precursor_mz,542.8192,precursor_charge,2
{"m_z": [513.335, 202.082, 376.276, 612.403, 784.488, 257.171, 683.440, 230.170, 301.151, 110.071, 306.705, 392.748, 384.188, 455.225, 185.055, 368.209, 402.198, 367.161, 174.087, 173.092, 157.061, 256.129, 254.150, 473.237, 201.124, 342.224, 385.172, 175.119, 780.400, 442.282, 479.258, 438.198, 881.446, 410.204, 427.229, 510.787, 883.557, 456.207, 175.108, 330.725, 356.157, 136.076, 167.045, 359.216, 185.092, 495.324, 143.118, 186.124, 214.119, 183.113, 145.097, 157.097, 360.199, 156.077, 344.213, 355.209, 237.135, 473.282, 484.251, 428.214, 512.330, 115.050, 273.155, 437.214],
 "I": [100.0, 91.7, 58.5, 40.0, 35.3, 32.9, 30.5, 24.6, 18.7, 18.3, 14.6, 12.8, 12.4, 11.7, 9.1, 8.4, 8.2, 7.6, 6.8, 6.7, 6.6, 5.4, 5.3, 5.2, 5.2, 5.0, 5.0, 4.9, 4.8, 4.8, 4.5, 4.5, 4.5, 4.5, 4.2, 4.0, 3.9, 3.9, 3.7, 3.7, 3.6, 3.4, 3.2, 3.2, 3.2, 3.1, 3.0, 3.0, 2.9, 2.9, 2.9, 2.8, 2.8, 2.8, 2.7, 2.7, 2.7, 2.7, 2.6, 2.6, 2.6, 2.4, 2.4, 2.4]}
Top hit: SNVTAVHK[TMT6plex] (0.99)
Monoisotopic mass: 1083.6239 Da; Precursor error: -0.1 ppm; Bonds covered: 6 of 7; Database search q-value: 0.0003; Protein's organism: Mus musculus; Precursor neutral mass: 1083.624 Da; Order taken from the database: S1-N2
Peak labels:
* 110.071 = imm H
* 145.097 = internal TA-CO
* 173.092 = internal TA
* 174.087 = a2
* 183.113 = internal VT-H2O
* 185.055 = b2-NH3
* 186.124 = internal NV-CO
* 201.124 = internal VT
* 202.082 = b2
* 214.119 = internal NV
* 230.170 = whole tag
* 237.135 = internal VH
* 273.155 = a3
* 301.151 = b3
* 342.224 = y4^2
* 376.276 = y1
* 384.188 = b4-H2O
* 385.172 = b4-NH3
* 392.748 = y5^2
* 402.198 = b4
* 442.282 = y6^2
* 455.225 = b5-H2O
* 456.207 = b5-NH3
* 473.237 = b5
* 495.324 = y2-H2O
* 513.335 = y2
* 612.403 = y3
* 683.440 = y4
* 784.488 = y5
* 883.557 = y6

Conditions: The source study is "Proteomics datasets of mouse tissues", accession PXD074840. The biological material was derived from Mus musculus. Sample details: strain: C57BL/6N; sex: male and female mixed in TMT set. The proteins had been digested by trypsin. Note that the data were acquired on Orbitrap Exploris 240 with HCD fragmentation.